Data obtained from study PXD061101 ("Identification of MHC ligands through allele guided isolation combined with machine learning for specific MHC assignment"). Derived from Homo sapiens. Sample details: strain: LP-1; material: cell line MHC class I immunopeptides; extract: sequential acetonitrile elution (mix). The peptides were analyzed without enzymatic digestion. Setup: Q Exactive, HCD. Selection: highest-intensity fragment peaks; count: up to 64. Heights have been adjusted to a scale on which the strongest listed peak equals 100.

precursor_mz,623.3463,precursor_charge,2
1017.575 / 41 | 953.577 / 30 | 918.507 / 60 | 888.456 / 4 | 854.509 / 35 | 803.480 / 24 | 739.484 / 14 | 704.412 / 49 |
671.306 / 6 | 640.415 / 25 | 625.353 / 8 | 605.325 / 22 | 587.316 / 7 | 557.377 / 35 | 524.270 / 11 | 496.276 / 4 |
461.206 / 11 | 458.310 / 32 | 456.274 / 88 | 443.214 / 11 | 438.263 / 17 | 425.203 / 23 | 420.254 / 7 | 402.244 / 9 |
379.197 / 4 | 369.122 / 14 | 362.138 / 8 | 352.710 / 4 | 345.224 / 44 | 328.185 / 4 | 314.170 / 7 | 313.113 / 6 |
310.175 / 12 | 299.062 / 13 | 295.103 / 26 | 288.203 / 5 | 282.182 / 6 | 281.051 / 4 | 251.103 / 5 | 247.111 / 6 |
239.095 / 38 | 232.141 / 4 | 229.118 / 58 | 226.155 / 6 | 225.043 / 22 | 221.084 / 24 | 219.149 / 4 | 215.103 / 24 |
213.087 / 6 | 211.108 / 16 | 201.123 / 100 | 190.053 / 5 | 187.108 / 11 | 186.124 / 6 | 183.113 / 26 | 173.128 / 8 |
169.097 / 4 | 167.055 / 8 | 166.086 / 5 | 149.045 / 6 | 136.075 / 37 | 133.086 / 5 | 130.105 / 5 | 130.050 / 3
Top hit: EVVDVM[Oxidation]VIGRL 99%
Molecular formula: C54H96N14O17S | Calculated monoisotopic mass: 1244.6799 Da | Precursor mass error: -1.5 ppm | Share of listed intensity explained: 61% | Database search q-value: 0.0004 | Organism: Homo sapiens | Precursor neutral mass: 1244.678 Da
Matched peaks:
m/z 187.11: int(VD-CO)
m/z 201.12: a2
m/z 211.11: b2-H2O
m/z 215.10: int(VD)
m/z 229.12: b2
m/z 247.11: int(VM[Oxidation])
m/z 288.20: y2
m/z 310.18: b3-H2O
m/z 314.17: int(VVD)
m/z 328.19: b3
m/z 345.22: y3
m/z 352.71: y6^2
m/z 362.14: int(DVM[Oxidation])
m/z 402.24: y7^2
m/z 425.20: b4-H2O
m/z 443.21: b4
m/z 458.31: y4
m/z 461.21: int(VDVM[Oxidation])
m/z 524.27: b5-H2O
m/z 557.38: y5
m/z 640.42: y6-CH4SO
m/z 671.31: b6-H2O
m/z 704.41: y6
m/z 739.48: y7-CH4SO
m/z 803.48: y7
m/z 854.51: y8-CH4SO
m/z 918.51: y8
m/z 953.58: y9-CH4SO
m/z 1017.58: y9